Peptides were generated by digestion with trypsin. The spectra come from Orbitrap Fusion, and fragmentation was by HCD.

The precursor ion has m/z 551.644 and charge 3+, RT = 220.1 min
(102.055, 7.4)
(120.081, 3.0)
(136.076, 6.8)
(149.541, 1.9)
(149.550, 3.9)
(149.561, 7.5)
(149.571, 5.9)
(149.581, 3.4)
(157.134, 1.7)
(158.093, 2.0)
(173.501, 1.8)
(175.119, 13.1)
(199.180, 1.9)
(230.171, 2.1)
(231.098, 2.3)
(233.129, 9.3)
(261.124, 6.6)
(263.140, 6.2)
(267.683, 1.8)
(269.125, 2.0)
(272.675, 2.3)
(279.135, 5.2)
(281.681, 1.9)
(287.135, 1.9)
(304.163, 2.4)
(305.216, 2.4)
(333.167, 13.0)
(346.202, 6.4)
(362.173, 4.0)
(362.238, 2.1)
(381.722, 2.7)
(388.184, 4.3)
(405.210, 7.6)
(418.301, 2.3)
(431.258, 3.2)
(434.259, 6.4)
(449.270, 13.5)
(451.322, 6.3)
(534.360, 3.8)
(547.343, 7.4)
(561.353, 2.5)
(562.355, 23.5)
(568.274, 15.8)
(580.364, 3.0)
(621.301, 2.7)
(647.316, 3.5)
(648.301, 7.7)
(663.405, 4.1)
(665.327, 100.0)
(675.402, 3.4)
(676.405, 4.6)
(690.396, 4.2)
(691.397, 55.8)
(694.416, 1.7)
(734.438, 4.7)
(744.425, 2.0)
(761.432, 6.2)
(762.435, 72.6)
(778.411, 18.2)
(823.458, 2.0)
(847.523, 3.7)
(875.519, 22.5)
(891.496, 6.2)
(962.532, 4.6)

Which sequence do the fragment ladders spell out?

The precursor at m/z 551.644, charge 3+, has a neutral mass of 1651.910 Da.

The y ladder begins at 19.018 (water plus a proton) and is read from the C-terminus:
y1 175.119: +156.101 = R
y2 304.163: +129.044 = E
y3 405.210: +101.047 = T
y4 568.274: +163.064 = Y
y5 665.327: +97.053 = P
y6 778.411: +113.084 = L/I
y7 891.496: +113.085 = L/I
y8 962.532: +71.036 = A
Intact peptide (MH+) less the final y ion: 690.39 = residues left unassigned

From the N-terminus, the b series, with one proton (1.007) as its origin:
b1 362.238: +361.231 = G with the terminal +304.21
b2 449.270: +87.032 = S
b3 562.355: +113.085 = L/I
b4 691.397: +129.042 = E
b5 762.435: +71.038 = A
b6 875.519: +113.084 = L/I

The matched peptide reads (tmtpro)-GSLEALLPYTER and has a calculated mass of 1651.911 Da. Telling L from I takes more than these masses.

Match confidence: high, 99%
Explained peaks: y1 (175.119), y2 (304.163), y3 (405.210), y4 (568.274), y5 (665.327), y5^2+ (333.167), y6 (778.411), y7 (891.496), y8 (962.532), b1 (362.238), b2 (449.270), b3 (562.355), b4 (691.397), b5 (762.435), b6 (875.519), y1-NH3 (158.093), y2-NH3 (287.135), y3-NH3 (388.184), y5-H2O (647.316), y5-NH3 (648.301), b2-H2O (431.258), b5-H2O (744.425), a3 (534.360), a4 (663.405), a5 (734.438), a6 (847.523), internal TE (231.098), internal PY-CO (233.129), internal PY (261.124), internal PYT (362.173), imm. E (102.055), imm. Y (136.076), cleaved tag (305.216)